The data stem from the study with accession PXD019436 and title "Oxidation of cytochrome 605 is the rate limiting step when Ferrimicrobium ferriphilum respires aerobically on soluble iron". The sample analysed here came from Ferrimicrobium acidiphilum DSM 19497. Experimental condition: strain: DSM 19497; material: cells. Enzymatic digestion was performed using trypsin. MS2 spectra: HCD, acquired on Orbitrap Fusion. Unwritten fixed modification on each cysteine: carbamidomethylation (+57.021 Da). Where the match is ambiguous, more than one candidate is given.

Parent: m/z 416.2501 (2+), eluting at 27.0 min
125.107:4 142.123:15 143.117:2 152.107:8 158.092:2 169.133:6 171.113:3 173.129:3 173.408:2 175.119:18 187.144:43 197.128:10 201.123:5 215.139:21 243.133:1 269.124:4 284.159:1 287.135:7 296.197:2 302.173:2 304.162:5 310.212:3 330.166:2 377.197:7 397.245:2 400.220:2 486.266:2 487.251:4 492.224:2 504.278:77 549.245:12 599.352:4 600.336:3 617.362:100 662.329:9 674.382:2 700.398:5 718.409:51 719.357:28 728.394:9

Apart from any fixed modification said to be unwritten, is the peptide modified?
Modifications to report: none.

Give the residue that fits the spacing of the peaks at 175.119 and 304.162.
Subtraction gives 129.043, which matches the residue mass of glutamate (E) (129.043).

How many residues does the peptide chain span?
7 amino acid residues.

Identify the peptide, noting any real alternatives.
LTISIER [99%]

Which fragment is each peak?
158.092 [y1-NH3], 173.129 [internal IS-CO], 175.119 [y1], 187.144 [a2], 197.128 [b2-H2O], 201.123 [internal IS], 215.139 [b2], 243.133 [internal IE], 284.159 [internal TIS-H2O], 287.135 [y2-NH3], 302.173 [internal TIS], 304.162 [y2], 310.212 [b3-H2O], 330.166 [internal SIE], 397.245 [b4-H2O], 400.220 [y3-NH3], 486.266 [y4-H2O], 487.251 [y4-NH3], 504.278 [y4], 599.352 [y5-H2O], 600.336 [y5-NH3], 617.362 [y5], 700.398 [y6-H2O], 718.409 [y6]
Apparently also in the isolation window: IGLGDAMR (2+, m/z 416.72): 171.113 [b2], 377.197 [y3], 492.224 [y4], 549.245 [y5], 662.329 [y6]